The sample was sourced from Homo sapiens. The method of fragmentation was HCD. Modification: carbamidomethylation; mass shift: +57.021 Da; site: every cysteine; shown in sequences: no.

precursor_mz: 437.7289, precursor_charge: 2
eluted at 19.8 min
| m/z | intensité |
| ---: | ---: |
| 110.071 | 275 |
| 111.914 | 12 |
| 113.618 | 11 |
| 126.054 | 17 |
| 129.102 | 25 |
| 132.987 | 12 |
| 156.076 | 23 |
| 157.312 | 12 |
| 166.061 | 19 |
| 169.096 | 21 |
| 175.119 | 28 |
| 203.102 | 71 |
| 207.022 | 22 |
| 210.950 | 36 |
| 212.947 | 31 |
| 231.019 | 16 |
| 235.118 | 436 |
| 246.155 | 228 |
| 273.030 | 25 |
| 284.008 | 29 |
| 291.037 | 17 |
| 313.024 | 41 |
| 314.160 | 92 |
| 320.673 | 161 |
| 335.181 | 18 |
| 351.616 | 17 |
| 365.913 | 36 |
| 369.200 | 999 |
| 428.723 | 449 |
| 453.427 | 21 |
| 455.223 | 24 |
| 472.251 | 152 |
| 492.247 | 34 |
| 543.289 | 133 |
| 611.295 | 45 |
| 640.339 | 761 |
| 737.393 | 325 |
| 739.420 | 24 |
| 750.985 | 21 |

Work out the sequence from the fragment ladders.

Precursor (2+) at m/z 437.7289: neutral mass 873.443 Da.

For the y series, read from the C-terminus and start from water plus a proton (19.018):
y1 175.119: +156.101 = R
y2 246.155: +71.036 = A
y4 472.251: +226.096 = maybe E + P; order not shown
y5 543.289: +71.038 = A
y6 640.339: +97.050 = P
y7 737.393: +97.054 = P
From the last y ion to the whole peptide (MH+): 137.06 = H

Putting the steps together: HPPA[226.096 Da]AR. This is not a full sequence.

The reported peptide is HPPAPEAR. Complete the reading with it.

The gap of 226.096 is PE, calculated 226.095.
Peptide mass: 873.446 Da (calculated).

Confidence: almost certain, 99%
Fragment matches: {"y1 +R": 175.119, "y2 +A": 246.155, "y4 +PE": 472.251, "y5 +A": 543.289, "y6 +P": 640.339, "y6^2": 320.673, "y7 +P": 737.393, "y7^2": 369.200, "b2 +HP": 235.118, "y4-NH3": 455.223, "b3-H2O": 314.160, "b6-H2O": 611.295, "p-H2O^2": 428.723, "internal-PA": 169.096, "internal-PPAPE": 492.247, "immonium H": 110.071}